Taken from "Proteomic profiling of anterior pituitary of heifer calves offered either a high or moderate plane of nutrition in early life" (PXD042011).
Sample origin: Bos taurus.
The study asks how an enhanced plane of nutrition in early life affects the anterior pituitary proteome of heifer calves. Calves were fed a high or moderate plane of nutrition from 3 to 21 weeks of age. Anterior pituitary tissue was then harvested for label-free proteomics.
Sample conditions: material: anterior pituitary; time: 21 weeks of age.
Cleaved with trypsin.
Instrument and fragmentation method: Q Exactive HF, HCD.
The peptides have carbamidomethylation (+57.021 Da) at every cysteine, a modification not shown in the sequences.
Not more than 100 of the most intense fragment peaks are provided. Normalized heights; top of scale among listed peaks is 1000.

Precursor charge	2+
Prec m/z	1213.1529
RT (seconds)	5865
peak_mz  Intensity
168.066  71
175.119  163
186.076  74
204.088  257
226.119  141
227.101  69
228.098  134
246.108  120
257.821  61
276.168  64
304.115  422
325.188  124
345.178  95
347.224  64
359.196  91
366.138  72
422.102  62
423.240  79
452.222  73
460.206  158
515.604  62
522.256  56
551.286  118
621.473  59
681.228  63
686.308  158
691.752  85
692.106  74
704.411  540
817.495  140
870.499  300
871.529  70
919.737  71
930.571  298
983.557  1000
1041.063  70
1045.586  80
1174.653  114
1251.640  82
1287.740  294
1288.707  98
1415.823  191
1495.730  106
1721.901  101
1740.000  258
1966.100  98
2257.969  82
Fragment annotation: 983.557 y17^2, 704.411 y6, 870.499 y15^2, 930.571 y8, 1287.740 y11, 1740.000 y15, 1415.823 y12, 175.119 y1, 460.206 b5, 686.308 b7, 226.119 int(PQ), 817.495 y7, 228.098 b3-18, 325.188 int(PQV), 246.108 b3, 551.286 int(PEPQV), 1174.653 y10, 1495.730 b14, 1721.901 b16, 1966.100 y17, 345.178 b4, 1251.640 b12, 1045.586 y9, 423.240 y3, 1041.063 y18^2, 227.101 int(PE), 276.168 y2
Sequence: SSAVDPEPQVKLEDILPLAFTR - 99%
PTMs: none | Chemical formula: C109H177N27O35 | Theoretical neutral mass: 2424.2900 Da | Intensity explained: 72% | Cleavages seen: 14 of 21 | Species: Bos taurus | Precursor neutral mass: 2424.291 Da